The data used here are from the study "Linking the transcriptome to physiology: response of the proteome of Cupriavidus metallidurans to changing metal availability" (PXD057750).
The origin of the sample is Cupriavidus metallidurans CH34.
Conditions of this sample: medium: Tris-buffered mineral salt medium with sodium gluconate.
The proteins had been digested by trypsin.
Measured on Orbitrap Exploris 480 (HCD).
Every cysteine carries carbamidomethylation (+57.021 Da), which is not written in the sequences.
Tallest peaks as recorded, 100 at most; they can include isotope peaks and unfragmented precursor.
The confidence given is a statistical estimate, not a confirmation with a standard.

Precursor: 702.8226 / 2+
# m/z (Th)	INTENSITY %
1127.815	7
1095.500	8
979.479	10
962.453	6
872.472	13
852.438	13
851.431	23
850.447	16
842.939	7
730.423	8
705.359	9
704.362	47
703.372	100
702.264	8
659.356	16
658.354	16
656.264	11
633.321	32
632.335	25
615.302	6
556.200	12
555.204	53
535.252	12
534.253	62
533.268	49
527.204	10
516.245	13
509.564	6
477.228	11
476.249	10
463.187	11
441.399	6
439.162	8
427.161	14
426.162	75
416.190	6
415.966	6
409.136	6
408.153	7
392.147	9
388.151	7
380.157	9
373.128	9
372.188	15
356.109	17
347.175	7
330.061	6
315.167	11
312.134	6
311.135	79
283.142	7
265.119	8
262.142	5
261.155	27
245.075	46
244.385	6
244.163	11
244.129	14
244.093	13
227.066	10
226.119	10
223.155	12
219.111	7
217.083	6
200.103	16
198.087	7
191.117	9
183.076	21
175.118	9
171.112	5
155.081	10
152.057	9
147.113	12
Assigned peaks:
| m/z | ion |
|---|---|
| 147.113 | y1 +K |
| 261.155 | y2 +N |
| 476.249 | y4 +SQ |
| 533.268 | y5 +G |
| 632.335 | y6 +V |
| 850.447 | y8 +FA |
| 979.479 | y9 +E |
| 183.076 | b2 +[Gln->pyro-Glu]-QA |
| 311.135 | b3 +Q |
| 426.162 | b4 +D |
| 555.204 | b5 +E |
| 244.129 | y2-NH3 |
| 372.188 | y3-NH3 |
| 516.245 | y5-NH3 |
| 962.453 | y9-NH3 |
| 408.153 | b4-H2O |
| 409.136 | b4-NH3 |
| 155.081 | a2 |
| 283.142 | a3 |
| 171.112 | int(AV) |
| 191.117 | int(FA-CO) |
| 200.103 | int(AQ) |
| 217.083 | int(DE-CO) |
| 219.111 | int(FA) |
| 227.066 | int(DE-H2O) |
| 244.093 | int(QD) |
| 245.075 | int(DE) |
| 315.167 | int(AVGS) |
| 392.147 | int(DEF) |
| 427.161 | b4 13C |
Candidates, best first:
#1 [Gln->pyro-Glu]-QAQDEFAVGSQNK: very high
Modified residues: cyclisation to pyroglutamate on the N-terminus | Formula: C59H89N17O23 | Calculated mass: 1403.6317 Da | Intensity explained: 50% | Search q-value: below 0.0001 | Taxon: Cupriavidus metallidurans | Measured neutral mass: 1403.631 Da